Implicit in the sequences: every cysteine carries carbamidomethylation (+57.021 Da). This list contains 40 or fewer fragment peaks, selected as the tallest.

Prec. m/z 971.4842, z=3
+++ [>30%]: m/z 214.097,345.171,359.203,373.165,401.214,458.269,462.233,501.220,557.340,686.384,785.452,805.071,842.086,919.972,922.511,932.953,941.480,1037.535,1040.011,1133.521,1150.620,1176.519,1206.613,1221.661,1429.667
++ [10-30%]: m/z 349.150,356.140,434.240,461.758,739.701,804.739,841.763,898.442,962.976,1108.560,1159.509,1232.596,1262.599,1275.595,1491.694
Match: WWQPVHGGEGKDQWALDHVEVVPSR
Reliability: 99%
Runners-up: none
Modified residues: none; Elemental formula: C133H190N38O37; Error: +5.3 ppm; Source protein: Reelin (DPMN_131701, A0A9D4FR46); Protein positions: 2232-2256; Species: Dreissena polymorpha; Neutral mass: 2911.431 Da; Stretches of unproven order: P4-V5, G7-K11, D12-W14, P23-R25
Ion assignments: y8 (922.511) | y6 (686.384) | y3 (359.203) | b2 (373.165) | y22²⁺ (1206.613) | a2 (345.171) | y7 (785.452) | y9 (1037.535) | y11 (1221.661) | y10 (1150.620) | y19²⁺ (1040.011) | y22³⁺ 13C (805.071) | y5 (557.340) | y4 (458.269) | b3 (501.220) | y20²⁺ (1108.560) | b11 (1262.599) | y8²⁺ (461.758) | y22³⁺ (804.739)

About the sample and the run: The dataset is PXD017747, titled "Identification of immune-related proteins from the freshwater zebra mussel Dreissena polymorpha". The sample originates from Dreissena polymorpha. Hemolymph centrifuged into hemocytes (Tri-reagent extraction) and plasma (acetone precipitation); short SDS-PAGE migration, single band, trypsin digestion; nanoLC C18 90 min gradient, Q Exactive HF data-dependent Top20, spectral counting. Digest: trypsin. Note that the instrument was Q Exactive HF.